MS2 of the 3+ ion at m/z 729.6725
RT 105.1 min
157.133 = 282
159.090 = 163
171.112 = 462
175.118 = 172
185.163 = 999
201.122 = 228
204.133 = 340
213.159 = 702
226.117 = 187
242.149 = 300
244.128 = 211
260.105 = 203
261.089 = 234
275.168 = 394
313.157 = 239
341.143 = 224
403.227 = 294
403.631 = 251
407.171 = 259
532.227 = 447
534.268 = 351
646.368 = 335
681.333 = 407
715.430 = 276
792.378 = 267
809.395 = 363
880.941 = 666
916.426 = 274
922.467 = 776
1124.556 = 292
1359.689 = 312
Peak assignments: 204.133 (y2) | 275.168 (y3) | 403.227 (y4) | 534.268 (y5) | 681.333 (y6) | 809.395 (y7) | 922.467 (y8) | 1124.556 (y10) | 171.112 (b2) | 916.426 (b9) | 792.378 (y7-NH3) | 226.117 (internal ATA-H2O) | 244.128 (internal ATA) | 407.171 (internal QFM)
Likeliest peptide: VAMQDATAQM[+15.9949]AMLQFMQAGK - 0.90; alternatively VAM[+15.9949]QDATAQMAMLQFMQAGK - 0.05
Positional isomers that this scan does not fully resolve.
Error: -1.6 ppm; Bonds covered: 10 of 19; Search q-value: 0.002; Protein: Aconitate hydratase A (acnA, A0A0K2G845); Residues: 61-80; Residues whose order the peaks leave open: V1-A2, M3-Q9, A11-M12, G19-K20

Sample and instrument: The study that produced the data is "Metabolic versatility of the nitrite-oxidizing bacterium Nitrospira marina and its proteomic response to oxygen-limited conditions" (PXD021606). Species sampled: Nitrospira marina Nb-295. Protease for the digest: trypsin. Tandem mass spectra were obtained on Q Exactive.